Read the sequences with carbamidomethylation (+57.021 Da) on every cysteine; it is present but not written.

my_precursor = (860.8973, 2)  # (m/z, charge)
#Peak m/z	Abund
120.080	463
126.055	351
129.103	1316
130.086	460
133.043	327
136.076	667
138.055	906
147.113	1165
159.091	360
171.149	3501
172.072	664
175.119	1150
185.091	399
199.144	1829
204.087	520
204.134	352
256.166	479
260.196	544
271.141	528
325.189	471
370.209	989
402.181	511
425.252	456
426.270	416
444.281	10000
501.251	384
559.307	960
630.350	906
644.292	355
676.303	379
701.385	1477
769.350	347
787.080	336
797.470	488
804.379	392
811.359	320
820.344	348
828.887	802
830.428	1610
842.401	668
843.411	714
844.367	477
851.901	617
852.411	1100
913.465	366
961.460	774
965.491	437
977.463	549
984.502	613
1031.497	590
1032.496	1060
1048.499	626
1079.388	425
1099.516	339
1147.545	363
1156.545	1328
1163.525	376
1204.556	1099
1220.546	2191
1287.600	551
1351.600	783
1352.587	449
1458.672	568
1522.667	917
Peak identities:
| m/z | ion |
|---|---|
| 444.281 | y4+ |
| 171.149 | a2+ |
| 1220.546 | y12+ |
| 199.144 | b2+ |
| 830.428 | y8+ |
| 701.385 | y7+ |
| 1156.545 | y12-CH4SO+ |
| 129.103 | y1-H2O+ |
| 147.113 | y1+ |
| 370.209 | b4+ |
| 559.307 | y5+ |
| 1522.667 | y15+ |
| 630.350 | y6+ |
| 1351.600 | y13+ |
| 172.072 | internal GN |
| 1048.499 | y10+ |
| 851.901 | p-H2O++ |
| 984.502 | y10-CH4SO+ |
| 977.463 | y9+ |
| 260.196 | y2+ |
| 271.141 | internal VGN |
| 402.181 | internal VGNM |
| 256.166 | b3+ |
| 130.086 | y1-NH3+ |
| 426.270 | y4-H2O+ |
| 185.091 | internal P[+15.9949]A |
| 501.251 | b5+ |
| 676.303 | y13++ |
| 1163.525 | y11+ |
| 913.465 | y9-CH4SO+ |
| 811.359 | y16++ |
Suggested sequence: VVGNMGDAM[+15.9949]EAADP[+15.9949]AIK (prob. 99%)
Formula: C70H117N19O27S2
Calculated mass: 1719.7808 Da
Error: -0.4 ppm
Explained intensity: 67%
Bond coverage: 15 of 16
Source protein: Vitellogenin domain-containing protein (pum2, A0A8C4GTF6)
Protein positions: 462-478
Measured neutral mass: 1719.780 Da

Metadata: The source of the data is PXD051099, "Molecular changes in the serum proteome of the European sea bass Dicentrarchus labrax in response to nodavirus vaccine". Sample species: Dicentrarchus labrax. Serum proteins run briefly into SDS-PAGE, excised as a single band, trypsin digested; peptides separated by reverse-phase nanoLC (Vanquish Neo) and analysed label-free on an Orbitrap Exploris 480. The sample: material: blood serum. The enzyme used for digestion was trypsin. Note that the instrument was Orbitrap Exploris 480.